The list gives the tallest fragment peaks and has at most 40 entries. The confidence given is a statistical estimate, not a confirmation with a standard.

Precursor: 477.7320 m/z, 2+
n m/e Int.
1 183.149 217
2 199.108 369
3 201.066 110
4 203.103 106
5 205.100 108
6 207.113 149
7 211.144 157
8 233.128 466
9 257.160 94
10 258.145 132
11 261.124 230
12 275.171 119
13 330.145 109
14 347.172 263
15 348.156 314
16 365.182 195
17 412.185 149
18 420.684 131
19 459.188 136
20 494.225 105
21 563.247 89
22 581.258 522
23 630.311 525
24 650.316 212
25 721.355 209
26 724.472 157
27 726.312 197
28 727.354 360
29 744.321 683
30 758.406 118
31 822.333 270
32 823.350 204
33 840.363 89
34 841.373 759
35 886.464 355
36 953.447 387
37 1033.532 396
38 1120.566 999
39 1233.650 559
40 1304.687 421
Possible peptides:
  LPYSEW[+31.9898]K	0.90
Theoretical neutral mass: 953.4494 Da
Mass error: -0.0 ppm
Bonds covered: 5 of 6
Protein match: Acetyl-CoA carboxylase (ACC1, Q00955)
Order taken from the database: W6-K7
Fragment matches:
mz,ion
183.15,a2
211.14,b2
347.17,y2-18
348.16,y2-17
365.18,y2
412.19,y6-18^2
494.23,y3
563.25,y4-18
581.26,y4
726.31,y5-18
744.32,y5
841.37,y6

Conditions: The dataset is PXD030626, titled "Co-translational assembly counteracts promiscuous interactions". The analysed material came from Saccharomyces cerevisiae. Peptides were produced with trypsin as the protease. The peptides were measured on Orbitrap Fusion Lumos. Processing: isotope clusters collapsed and converted to charge 1; other peaks left as measured.